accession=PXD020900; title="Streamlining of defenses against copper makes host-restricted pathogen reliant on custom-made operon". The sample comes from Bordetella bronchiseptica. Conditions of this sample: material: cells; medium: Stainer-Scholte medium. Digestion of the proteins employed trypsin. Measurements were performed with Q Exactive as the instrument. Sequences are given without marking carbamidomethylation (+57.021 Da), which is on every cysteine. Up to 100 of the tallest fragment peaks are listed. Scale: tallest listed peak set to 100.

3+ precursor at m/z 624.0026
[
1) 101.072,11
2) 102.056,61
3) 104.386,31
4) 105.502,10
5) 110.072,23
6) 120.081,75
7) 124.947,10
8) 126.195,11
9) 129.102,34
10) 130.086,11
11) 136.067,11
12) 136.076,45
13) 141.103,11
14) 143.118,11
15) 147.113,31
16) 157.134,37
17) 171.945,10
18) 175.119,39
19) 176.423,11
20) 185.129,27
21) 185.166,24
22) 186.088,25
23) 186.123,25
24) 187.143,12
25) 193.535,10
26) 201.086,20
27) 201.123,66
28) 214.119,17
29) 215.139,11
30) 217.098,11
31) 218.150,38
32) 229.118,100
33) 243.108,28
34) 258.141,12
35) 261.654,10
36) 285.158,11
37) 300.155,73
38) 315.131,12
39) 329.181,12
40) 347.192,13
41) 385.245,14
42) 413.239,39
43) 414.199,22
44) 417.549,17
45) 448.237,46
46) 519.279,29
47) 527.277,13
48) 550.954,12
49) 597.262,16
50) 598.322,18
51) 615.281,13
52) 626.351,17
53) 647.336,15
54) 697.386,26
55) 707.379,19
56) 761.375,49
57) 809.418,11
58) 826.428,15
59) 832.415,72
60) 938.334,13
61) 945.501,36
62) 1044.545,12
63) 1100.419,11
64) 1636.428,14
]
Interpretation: VEAIVNAEVLANQATEAK
Match probability: 99%
Modified residues: none
Elemental formula: C80H136N22O29
Mass error: +0.9 ppm
Explained intensity: 65%
Bond coverage: 15 of 17
Protein's organism: Bordetella bronchiseptica
Measured neutral mass: 1868.986 Da
Order not shown by the fragments: V1-E2, V5-N6
Peak labels:
immonium Q: 101.072
immonium E: 102.056
y1-H2O: 129.102
y1-NH3: 130.086
y1: 147.113
int(AI-CO): 157.134
int(AI): 185.129
int(NA): 186.088
int(VN-CO): 186.123
int(EA): 201.086
a2: 201.123
int(VN): 214.119
y2: 218.150
b2: 229.118
int(NQ): 243.108
int(VNA): 285.158
b3: 300.155
int(NAE): 315.131
y3-H2O: 329.181
y3: 347.192
a4: 385.245
b4: 413.239
int(VNAE): 414.199
y4: 448.237
y5: 519.279
b6: 626.351
y6: 647.336
b7: 697.386
y7: 761.375
b8: 826.428
y8: 832.415
y9: 945.501